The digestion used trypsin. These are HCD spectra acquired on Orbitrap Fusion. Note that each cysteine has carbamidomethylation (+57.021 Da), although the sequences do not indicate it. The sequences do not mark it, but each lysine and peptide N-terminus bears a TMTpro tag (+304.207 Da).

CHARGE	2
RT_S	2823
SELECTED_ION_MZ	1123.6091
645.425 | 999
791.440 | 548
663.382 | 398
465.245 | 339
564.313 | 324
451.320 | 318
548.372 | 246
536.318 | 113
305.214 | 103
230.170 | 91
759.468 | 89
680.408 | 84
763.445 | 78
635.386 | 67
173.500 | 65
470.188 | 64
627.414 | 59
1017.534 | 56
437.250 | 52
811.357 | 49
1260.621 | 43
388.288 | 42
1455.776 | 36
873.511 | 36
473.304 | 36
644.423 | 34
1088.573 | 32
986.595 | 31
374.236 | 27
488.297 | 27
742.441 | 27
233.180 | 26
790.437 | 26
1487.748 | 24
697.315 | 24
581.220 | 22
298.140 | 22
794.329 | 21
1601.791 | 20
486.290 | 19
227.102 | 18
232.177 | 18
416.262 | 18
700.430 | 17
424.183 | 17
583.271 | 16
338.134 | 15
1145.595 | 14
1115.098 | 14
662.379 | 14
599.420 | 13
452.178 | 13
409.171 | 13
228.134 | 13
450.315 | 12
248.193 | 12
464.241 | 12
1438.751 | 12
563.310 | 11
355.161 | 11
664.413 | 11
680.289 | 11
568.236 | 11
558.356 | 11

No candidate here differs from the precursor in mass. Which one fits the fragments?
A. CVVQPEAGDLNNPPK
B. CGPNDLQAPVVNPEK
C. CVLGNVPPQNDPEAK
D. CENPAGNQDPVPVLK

Answer A: CVVQPEAGDLNNPPK. Match counts for b and y ions: 17 for A, 3 for B, 3 for C and 2 for D.

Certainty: very strong, 99%
Annotation: 227.102 -> int(PE); 228.134 -> int(VQ); 298.140 -> int(PEA); 305.214 -> cleaved tag; 355.161 -> int(QPE); 437.250 -> a1; 451.320 -> y1; 465.245 -> b1; 470.188 -> int(PEAGD); 536.318 -> a2; 548.372 -> y2; 564.313 -> b2; 583.271 -> int(PEAGDL); 627.414 -> y3-H2O; 635.386 -> a3; 645.425 -> y3; 663.382 -> b3; 742.441 -> y4-NH3; 759.468 -> y4; 763.445 -> a4; 791.440 -> b4; 873.511 -> y5; 986.595 -> y6; 1017.534 -> b6; 1088.573 -> b7; 1115.098 -> precursor-NH3^2+; 1145.595 -> b8; 1260.621 -> b9; 1438.751 -> y11-NH3; 1455.776 -> y11; 1487.748 -> b11; 1601.791 -> b12